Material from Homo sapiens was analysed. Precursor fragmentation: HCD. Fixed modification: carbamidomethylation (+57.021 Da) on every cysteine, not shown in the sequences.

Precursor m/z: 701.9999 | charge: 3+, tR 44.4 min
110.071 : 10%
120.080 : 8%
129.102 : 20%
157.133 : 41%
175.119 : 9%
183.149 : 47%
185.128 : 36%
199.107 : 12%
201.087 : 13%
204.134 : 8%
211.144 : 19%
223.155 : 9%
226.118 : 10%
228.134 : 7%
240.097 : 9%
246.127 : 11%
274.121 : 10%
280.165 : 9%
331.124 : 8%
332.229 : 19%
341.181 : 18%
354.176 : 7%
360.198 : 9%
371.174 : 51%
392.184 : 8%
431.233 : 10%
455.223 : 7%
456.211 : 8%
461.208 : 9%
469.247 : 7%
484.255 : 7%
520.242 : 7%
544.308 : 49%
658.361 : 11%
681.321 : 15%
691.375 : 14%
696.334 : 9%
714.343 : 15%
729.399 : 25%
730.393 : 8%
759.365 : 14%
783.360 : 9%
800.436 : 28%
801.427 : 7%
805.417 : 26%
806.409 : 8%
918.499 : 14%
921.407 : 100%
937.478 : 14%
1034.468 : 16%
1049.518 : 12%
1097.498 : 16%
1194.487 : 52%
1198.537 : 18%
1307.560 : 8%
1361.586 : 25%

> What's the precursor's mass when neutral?
2102.978 Da = 3 × (m/z − 1.00728).

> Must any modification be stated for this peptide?
No modification to report.

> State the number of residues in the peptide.
20 residues.

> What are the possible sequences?
1) IAESDAGVYTCHAANLAGQR - 0.99

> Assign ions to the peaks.
y1: 175.12
y3: 360.20
y4: 431.23
y6: 658.36
y7: 729.40
y8: 800.44
y9²⁺: 469.25
y12²⁺: 681.32
y14²⁺: 759.37
b2: 185.13
a2: 157.13
int AGV: 228.13
int SDAG: 331.12
H immonium: 110.07
Likely co-fragmented peptide: TPQQTSASQQMLNFPDKGK (3+), giving b2 199.11, y2 204.13, y3 332.23, b4 455.22, y5 544.31, y6 691.38, b7 714.34, y7 805.42, y8 918.50